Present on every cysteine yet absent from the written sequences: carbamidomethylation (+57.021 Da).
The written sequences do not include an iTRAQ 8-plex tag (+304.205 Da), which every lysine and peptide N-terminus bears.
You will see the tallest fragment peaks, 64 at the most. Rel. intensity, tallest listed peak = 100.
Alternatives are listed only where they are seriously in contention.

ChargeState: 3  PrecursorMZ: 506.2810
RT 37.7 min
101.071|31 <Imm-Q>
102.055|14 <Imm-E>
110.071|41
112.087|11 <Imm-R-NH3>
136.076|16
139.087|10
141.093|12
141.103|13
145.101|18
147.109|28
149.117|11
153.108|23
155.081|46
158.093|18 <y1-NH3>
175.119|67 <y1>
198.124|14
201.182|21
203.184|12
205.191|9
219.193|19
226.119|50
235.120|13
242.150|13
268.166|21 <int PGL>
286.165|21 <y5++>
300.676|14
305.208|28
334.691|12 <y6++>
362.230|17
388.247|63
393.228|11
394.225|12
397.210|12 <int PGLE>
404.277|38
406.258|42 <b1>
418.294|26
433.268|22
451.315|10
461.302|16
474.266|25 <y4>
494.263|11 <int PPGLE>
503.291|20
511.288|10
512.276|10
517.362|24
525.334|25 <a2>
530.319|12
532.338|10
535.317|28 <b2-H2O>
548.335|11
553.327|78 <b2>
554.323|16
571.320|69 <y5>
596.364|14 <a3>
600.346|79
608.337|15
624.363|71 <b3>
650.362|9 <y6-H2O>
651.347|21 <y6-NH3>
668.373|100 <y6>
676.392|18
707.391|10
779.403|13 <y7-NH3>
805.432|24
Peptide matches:
1. TFAPQPPGLER	0.99
Chemical formula: C62[13C]7H109N18[15N]O19
Mass error: -9.3 ppm
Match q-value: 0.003
Probable second peptide in the scan: VGSQEIPGITGR, 3+, precursor 506.62. Ions: b2 461.302, y5 503.291, b3 548.335, y6 600.346, b4 676.392, b5 805.432

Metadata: The sample derives from Capra hircus. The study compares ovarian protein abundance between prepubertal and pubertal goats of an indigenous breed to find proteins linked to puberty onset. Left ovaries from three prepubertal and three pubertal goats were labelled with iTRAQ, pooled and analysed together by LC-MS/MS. Recorded for this sample: strain: Anhui white goat; material: ovary; itraq mix: prepubertal and pubertal ovaries. The peptides result from digestion with trypsin. Measured on Q Exactive HF.